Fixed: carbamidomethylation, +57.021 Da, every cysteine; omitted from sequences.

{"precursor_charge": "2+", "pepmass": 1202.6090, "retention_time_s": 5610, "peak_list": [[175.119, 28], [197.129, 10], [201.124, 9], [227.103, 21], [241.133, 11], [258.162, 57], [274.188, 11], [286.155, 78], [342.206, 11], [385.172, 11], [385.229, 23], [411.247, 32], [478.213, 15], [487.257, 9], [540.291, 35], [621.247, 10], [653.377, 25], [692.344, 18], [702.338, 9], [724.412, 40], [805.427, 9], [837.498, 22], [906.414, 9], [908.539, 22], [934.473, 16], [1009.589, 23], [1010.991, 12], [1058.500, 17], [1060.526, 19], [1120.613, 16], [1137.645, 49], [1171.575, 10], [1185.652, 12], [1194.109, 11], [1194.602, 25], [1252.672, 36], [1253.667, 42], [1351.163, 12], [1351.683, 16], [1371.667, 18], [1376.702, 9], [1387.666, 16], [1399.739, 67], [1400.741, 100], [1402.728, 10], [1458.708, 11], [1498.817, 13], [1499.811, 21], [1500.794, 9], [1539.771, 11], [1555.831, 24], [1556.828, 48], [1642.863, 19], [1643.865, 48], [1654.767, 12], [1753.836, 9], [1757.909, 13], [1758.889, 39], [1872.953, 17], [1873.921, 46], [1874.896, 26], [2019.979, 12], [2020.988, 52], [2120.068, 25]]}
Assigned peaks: y1 +R (175.119) | y2 +V (274.188) | y3 +H (411.247) | y4 +E (540.291) | y5 +I (653.377) | y6 +A (724.412) | y7 +L (837.498) | y8 +A (908.539) | y9 +T (1009.589) | y10 +Q (1137.645) | y11 +D (1252.672) | y12 +F (1399.739) | y13 +V (1498.817) | y14 +G (1555.831) | y15 +S (1642.863) | y16 +D (1757.909) | y18 +FD (2019.979) | b2 +WV (286.155) | b3 +V (385.229) | b8 (906.414) | y10-NH3 (1120.613) | a2 (258.162) | parent-NH3++ (1194.109) | parent-NH3++ iso1 (1194.602) | y11 iso1 (1253.667) | y12 iso1 (1400.741) | y13 iso1 (1499.811)
Likeliest peptide: WVVFDDSGVFDQTALAIEHVR (secure)
Modifications: none
Formula: C110H162N28O33
Monoisotopic mass: 2403.1859 Da
Precursor error: +7.3 ppm
Cleavages seen: 18 of 20
Organism: Homo sapiens
Neutral mass: 2403.203 Da
Peptide ends: one end was not made by the enzyme

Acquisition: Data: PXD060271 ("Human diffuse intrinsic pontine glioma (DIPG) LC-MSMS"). The biological source of the sample is Homo sapiens. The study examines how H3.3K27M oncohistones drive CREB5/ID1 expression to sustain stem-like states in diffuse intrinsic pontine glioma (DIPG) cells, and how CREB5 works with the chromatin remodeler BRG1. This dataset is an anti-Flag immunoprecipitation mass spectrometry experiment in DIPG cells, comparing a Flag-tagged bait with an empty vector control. The digest was prepared with trypsin. Instrument: Q Exactive HF (fragmentation by HCD).